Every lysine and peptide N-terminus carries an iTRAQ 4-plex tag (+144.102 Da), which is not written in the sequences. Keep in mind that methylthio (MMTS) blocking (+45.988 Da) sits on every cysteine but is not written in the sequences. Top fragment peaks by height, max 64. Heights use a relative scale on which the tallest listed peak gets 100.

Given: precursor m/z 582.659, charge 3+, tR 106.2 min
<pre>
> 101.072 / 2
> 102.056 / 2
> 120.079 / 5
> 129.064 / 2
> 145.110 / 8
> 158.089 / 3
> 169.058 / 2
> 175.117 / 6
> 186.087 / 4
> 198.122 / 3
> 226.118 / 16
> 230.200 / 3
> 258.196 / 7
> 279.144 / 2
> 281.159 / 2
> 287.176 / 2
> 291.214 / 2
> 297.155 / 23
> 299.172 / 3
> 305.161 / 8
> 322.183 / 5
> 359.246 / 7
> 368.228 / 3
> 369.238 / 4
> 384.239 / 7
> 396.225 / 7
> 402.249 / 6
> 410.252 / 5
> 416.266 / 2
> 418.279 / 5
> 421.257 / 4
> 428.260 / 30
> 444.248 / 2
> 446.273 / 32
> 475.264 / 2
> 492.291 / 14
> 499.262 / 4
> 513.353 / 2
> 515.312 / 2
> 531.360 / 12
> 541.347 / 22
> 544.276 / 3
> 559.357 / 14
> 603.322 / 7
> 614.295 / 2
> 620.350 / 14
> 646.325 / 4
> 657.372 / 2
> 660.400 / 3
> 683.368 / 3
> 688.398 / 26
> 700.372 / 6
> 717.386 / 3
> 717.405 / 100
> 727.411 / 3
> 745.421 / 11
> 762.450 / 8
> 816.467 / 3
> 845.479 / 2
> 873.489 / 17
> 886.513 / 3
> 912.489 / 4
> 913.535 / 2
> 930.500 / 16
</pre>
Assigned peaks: 175.117 -> y1, 322.183 -> y2, 421.257 -> y3, 492.291 -> y4, 620.350 -> y5, 717.405 -> y6, 816.467 -> y7, 258.196 -> b1, 359.246 -> b2, 446.273 -> b3, 559.357 -> b4, 688.398 -> b5, 745.421 -> b6, 873.489 -> b7, 930.500 -> b8, 305.161 -> y2-NH3, 475.264 -> y4-NH3, 603.322 -> y5-NH3, 700.372 -> y6-NH3, 428.260 -> b3-H2O, 541.347 -> b4-H2O, 727.411 -> b6-H2O, 912.489 -> b8-H2O, 230.200 -> a1, 418.279 -> a3, 531.360 -> a4, 660.400 -> a5, 845.479 -> a7, 186.087 -> internal GQ, 198.122 -> internal PQ-CO, 226.118 -> internal PQ, 297.155 -> internal PQA, 299.172 -> internal QAV, 396.225 -> internal VPQA, 101.072 -> imm. Q, 102.056 -> imm. E, 120.079 -> imm. F, 145.110 -> intact tag
Top hit: LTSIEGQGVPQAVFR (prob. 99%)
Mods: only the fixed ones
Calculated monoisotopic mass: 1744.9594 Da
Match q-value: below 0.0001
Source protein: Glutathione peroxidase (DN052_06380, A0A2W1KJH8)
Measured neutral mass: 1744.955 Da

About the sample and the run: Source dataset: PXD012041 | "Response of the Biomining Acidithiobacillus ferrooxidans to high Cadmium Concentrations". Species of origin: Acidithiobacillus ferrooxidans ATCC 53993. Peptides were produced with trypsin as the protease. The instrument used was TripleTOF 5600.